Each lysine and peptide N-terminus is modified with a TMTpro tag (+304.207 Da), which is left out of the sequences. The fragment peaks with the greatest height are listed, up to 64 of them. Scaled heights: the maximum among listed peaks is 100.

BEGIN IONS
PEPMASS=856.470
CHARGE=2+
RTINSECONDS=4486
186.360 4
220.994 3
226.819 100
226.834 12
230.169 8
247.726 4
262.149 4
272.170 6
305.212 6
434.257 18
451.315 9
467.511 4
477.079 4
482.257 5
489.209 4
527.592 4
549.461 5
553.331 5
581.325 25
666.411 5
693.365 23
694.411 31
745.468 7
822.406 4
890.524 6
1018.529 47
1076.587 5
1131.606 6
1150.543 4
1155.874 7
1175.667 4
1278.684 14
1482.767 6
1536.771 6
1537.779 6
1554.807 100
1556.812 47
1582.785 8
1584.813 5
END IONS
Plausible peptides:
#1 EFIPVQ(deam)GVYAAGR (almost certain, 99%)
Chemical formula: C73[13C]7H123N17[15N]2O22 | Calculated mass: 1710.9266 Da | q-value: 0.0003 | Neutral mass: 1710.925 Da
Fragment matches: whole tag (305.212) | b1 (434.257) | int PVQ(deam)GV (482.257) | a2 (553.331) | b2 (581.325) | a3 (666.411) | y7 (693.365) | b3 (694.411) | y8 (822.406) | b5 (890.524) | y10 (1018.529) | b7 (1076.587) | y11 (1131.606) | b8 (1175.667) | y12 (1278.684)

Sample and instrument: Proteins were cut into peptides with trypsin. MS/MS acquired on Orbitrap Fusion Lumos.